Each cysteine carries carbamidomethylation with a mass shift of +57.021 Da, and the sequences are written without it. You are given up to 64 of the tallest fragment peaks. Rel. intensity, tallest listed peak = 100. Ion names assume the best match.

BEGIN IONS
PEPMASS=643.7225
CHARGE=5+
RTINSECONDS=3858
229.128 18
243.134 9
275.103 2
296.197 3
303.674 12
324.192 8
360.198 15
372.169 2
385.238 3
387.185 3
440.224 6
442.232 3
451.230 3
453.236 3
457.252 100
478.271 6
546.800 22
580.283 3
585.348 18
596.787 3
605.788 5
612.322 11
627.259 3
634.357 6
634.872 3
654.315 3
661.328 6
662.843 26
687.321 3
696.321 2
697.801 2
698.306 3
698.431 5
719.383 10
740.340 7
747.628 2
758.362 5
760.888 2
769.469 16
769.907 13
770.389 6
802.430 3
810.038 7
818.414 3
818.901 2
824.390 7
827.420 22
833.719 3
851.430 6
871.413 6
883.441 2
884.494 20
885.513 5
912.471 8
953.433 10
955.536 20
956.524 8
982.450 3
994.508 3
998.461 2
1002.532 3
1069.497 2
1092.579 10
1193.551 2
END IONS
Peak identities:
360.198	y3
457.252	y4
229.128	y4++
585.348	y5
698.431	y6
769.469	y7
385.238	y7++
884.494	y8
955.536	y9
478.271	y9++
1092.579	y10
546.800	y10++
612.322	y11++
662.843	y12++
442.232	y12+++
719.383	y13++
769.907	y14++
827.420	y15++
912.471	y17++
696.321	b11++
440.224	y4-NH3
818.414	y15-H2O++
818.901	y15-NH3++
324.192	b3-H2O
453.236	b4-H2O
661.328	b6-H2O
824.390	b7-H2O
953.433	b8-H2O
605.788	b10-H2O++
687.321	b11-H2O++
243.134	int(IE)
372.169	int(AHY)
387.185	int(EKE)
451.230	int(IEAH)
Candidates:
  EVIEAHYEKEYGIDTLTMHADAIKPGQR (prob. 0.99)
Calculated monoisotopic mass: 3213.5765 Da | Mass error: -0.1 ppm | Matched intensity: 78% | Cleavages seen: 14 of 27 | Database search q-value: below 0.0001 | From protein: Adenine phosphoribosyltransferase (apt, Q8DT95) | Protein's organism: Streptococcus mutans | Measured neutral mass: 3213.576 Da | Residues the ladder does not order: E1-Y11, G12-I13, G26-R28

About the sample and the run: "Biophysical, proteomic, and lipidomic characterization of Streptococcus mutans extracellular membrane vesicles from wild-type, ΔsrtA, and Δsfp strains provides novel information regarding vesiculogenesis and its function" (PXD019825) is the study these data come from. Source organism: Streptococcus mutans serotype C. The sample: material: cytoplasmic membrane; medium: Terleckyj defined medium; genotype: wild type. Proteins were subjected to digestion with trypsin. What were the spectra measured on? Q Exactive HF.